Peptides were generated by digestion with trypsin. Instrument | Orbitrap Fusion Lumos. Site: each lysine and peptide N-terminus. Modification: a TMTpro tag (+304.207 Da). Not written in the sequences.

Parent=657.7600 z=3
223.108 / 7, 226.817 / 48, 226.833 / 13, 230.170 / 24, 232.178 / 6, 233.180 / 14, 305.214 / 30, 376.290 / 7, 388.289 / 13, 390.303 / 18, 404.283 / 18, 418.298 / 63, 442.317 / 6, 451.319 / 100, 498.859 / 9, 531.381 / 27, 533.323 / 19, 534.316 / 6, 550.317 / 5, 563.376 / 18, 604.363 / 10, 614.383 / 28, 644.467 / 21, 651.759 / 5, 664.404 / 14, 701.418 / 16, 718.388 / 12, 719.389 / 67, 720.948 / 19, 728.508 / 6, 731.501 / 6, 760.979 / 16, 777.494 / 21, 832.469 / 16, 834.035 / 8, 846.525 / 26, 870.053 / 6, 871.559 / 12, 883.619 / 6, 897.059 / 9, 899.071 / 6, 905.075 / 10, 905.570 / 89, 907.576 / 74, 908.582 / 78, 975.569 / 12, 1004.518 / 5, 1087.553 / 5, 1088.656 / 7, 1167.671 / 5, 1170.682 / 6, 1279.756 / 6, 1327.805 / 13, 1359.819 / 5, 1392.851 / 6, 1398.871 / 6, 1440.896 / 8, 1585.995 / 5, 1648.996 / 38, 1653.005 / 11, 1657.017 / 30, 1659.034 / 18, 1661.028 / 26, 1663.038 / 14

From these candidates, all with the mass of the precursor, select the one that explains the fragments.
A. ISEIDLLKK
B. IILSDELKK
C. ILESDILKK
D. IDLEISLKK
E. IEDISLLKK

B, i.e. IILSDELKK. b and y ions matched in the spectrum: 9 for A, 18 for B, 12 for C, 10 for D and 9 for E.

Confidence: confident
Peak labels: {"451.32": "y1", "883.62": "y2", "442.32": "y2^2", "498.86": "y3^2", "563.38": "y4^2", "1327.81": "y6", "664.40": "y6^2", "1440.90": "y7", "720.95": "y7^2", "777.49": "y8^2", "418.30": "b1", "531.38": "b2", "644.47": "b3", "731.50": "b4", "846.53": "b5", "975.57": "b6", "1088.66": "b7", "760.98": "b8^2", "390.30": "a1", "651.76": "prec-H2O^3", "305.21": "whole tag"}